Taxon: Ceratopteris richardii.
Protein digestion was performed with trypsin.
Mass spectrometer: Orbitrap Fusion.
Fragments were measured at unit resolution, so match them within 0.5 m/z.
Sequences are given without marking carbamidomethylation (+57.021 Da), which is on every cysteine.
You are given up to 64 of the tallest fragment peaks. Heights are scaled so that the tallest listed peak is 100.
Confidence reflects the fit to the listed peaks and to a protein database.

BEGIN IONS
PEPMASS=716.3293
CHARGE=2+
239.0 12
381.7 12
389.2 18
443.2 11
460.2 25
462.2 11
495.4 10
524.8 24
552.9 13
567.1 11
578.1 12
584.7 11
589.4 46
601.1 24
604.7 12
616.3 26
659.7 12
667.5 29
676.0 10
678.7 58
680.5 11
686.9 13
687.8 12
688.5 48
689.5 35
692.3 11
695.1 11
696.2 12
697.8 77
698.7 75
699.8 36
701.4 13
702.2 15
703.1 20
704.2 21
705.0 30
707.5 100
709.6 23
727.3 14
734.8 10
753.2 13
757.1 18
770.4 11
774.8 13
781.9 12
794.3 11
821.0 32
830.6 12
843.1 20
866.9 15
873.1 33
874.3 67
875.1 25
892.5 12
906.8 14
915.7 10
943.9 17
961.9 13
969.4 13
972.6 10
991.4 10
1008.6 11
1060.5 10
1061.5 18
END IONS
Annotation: 389.2 [y4]; 443.2 [y5-NH3]; 460.2 [y5]; 589.4 [y6]; 616.3 [y12++]; 688.5 [y7]; 707.5 [parent-H2O++]; 727.3 [b7-NH3]; 874.3 [y8]; 875.1 [y8 13C]; 972.6 [b9]; 1060.5 [y10]
Rank 1: AENGDAWVEAGGQK
Reliability: 99%
Molecular formula: C60H90N18O23
Theoretical neutral mass: 1430.6426 Da
Bond coverage: 7 of 13